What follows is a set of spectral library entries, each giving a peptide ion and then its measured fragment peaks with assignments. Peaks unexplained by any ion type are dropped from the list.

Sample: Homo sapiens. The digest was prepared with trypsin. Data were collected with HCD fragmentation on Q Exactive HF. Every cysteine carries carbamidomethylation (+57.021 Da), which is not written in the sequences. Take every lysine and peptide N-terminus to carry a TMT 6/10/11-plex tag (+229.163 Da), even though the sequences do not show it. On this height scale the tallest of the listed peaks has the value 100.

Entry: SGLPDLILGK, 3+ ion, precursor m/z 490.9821
#1 213.087[9] "int. PD"
#2 230.170[22] "whole tag"
#3 289.207[1] "a1"
#4 317.202[4] "b1"
#5 326.171[1] "int. LPD"
#6 346.229[1] "a2"
#7 374.224[11] "b2"
#8 376.276[43] "y1"
#9 433.297[59] "y2"
#10 459.313[16] "a3"
#11 487.308[36] "b3"
#12 546.382[35] "y3"
#13 659.466[4] "y4"
#14 681.377[1] "b5-H2O"
#15 699.388[100] "b5"
#16 784.477[5] "a6"
#17 812.472[19] "b6"
#18 925.557[2] "b7"
Confidence: firm, 99%

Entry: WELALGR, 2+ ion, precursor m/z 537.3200
#1 112.087[16] "imm R-NH3"
#2 157.134[7] "int. LA-CO"
#3 158.092[41] "y1-NH3"
#4 159.092[22] "imm W"
#5 175.119[65] "y1"
#6 185.128[10] "int. LA"
#7 215.114[26] "y2-NH3"
#8 215.139[5] "int. EL-CO"
#9 230.170[100] "whole tag"
#10 232.140[13] "y2"
#11 243.134[7] "int. EL"
#12 296.160[5] "int. ELA-H2O"
#13 314.171[12] "int. ELA"
#14 328.198[17] "y3-NH3"
#15 345.225[11] "y3"
#16 388.254[13] "a1"
#17 399.235[5] "y4-NH3"
#18 416.250[19] "b1"
#19 416.262[9] "y4"
#20 517.297[17] "a2"
#21 529.346[42] "y5"
#22 545.292[94] "b2"
#23 630.381[12] "a3"
#24 640.379[5] "y6-H2O"
#25 658.375[77] "b3"
#26 701.419[11] "a4"
#27 729.413[70] "b4"
#28 842.498[7] "b5"
Confidence: firm, 99%

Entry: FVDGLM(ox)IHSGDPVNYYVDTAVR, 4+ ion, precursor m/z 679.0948
#1 110.072[37] "imm H"
#2 120.081[7] "imm F"
#3 136.076[100] "imm Y"
#4 158.093[6] "y1-NH3"
#5 169.134[11] "int. PV-CO"
#6 173.092[4] "int. TA"
#7 175.119[24] "y1"
#8 197.129[6] "int. PV"
#9 225.098[4] "int. HS"
#10 230.170[12] "whole tag"
#11 257.161[8] "y2-NH3"
#12 270.108[7] "int. GDP"
#13 288.119[4] "int. DTA"
#14 311.171[7] "int. PVN"
#15 345.224[5] "y3"
#16 349.244[4] "a1"
#17 377.239[7] "b1"
#18 387.188[4] "int. VDTA"
#19 397.147[18] "int. HSGD"
#20 446.272[45] "y4"
#21 476.307[4] "b2"
#22 561.300[27] "y5"
#23 579.813[5] "b8^2"
#24 591.334[24] "b3"
#25 648.356[12] "b4"
#26 660.368[31] "y6"
#27 700.348[5] "b11-H2O^2"
#28 709.353[35] "b11^2"
#29 733.445[6] "a5"
#30 757.880[4] "b12^2"
#31 758.381[5] "b12^2+i"
#32 761.440[20] "b5"
#33 823.431[21] "y7"
#34 844.477[19] "b6-CH4SO"
#35 908.476[16] "b6"
#36 957.561[14] "b7-CH4SO"
#37 986.494[6] "y8"
#38 1021.560[11] "b7"
#39 1100.537[6] "y9"
Confidence: firm, 99%

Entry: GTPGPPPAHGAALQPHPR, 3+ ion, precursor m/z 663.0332
#1 110.072[50] "imm H"
#2 112.087[2] "imm R-NH3"
#3 155.082[4] "int. PG"
#4 175.119[8] "y1"
#5 195.088[8] "int. HG"
#6 207.124[5] "int. PH-CO"
#7 230.171[13] "whole tag"
#8 235.119[7] "int. PH"
#9 255.145[11] "y2-NH3"
#10 266.125[3] "int. AHG"
#11 266.150[3] "int. PPA"
#12 272.172[9] "y2"
#13 287.192[4] "b1"
#14 313.187[2] "int. ALQ"
#15 337.162[3] "int. AHGA"
#16 360.244[6] "a2"
#17 363.203[3] "int. PPPA"
#18 370.228[5] "b2-H2O"
#19 388.239[20] "b2"
#20 489.257[6] "y4-NH3"
#21 506.283[14] "y4"
#22 514.318[6] "a4"
#23 517.277[3] "int. PGPPPA"
#24 521.287[3] "b9^2"
#25 542.314[100] "b4"
#26 549.798[8] "b10^2"
#27 585.318[4] "b11^2"
#28 617.316[3] "y5-NH3"
#29 634.341[4] "y5"
#30 639.366[5] "b5"
#31 674.866[3] "y13^2"
#32 736.419[3] "b6"
#33 747.426[6] "y6"
#34 818.464[10] "y7"
#35 876.514[13] "a8"
#36 889.500[10] "y8"
#37 904.509[14] "b8"
#38 929.496[4] "y9-NH3"
#39 946.522[40] "y9"
#40 1083.580[9] "y10"
#41 1154.617[7] "y11"
#42 1251.671[15] "y12"
#43 1348.723[5] "y13"
Confidence: firm, 99%

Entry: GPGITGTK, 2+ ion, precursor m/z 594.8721
#1 230.170[100] "whole tag"
#2 259.197[12] "a1"
#3 268.166[3] "int. PGI"
#4 287.192[26] "b1"
#5 376.276[20] "y1"
#6 413.271[3] "a3"
#7 441.266[15] "b3"
#8 477.323[7] "y2"
#9 526.355[27] "a4"
#10 534.345[24] "y3"
#11 554.350[18] "b4"
#12 585.866[4] "parent-H2O^2"
#13 635.393[33] "y4"
#14 655.398[8] "b5"
#15 712.421[6] "b6"
#16 748.477[5] "y5"
#17 785.472[5] "a7"
#18 805.497[6] "y6"
#19 813.469[4] "b7"
#20 902.551[23] "y7"
Confidence: firm, 99%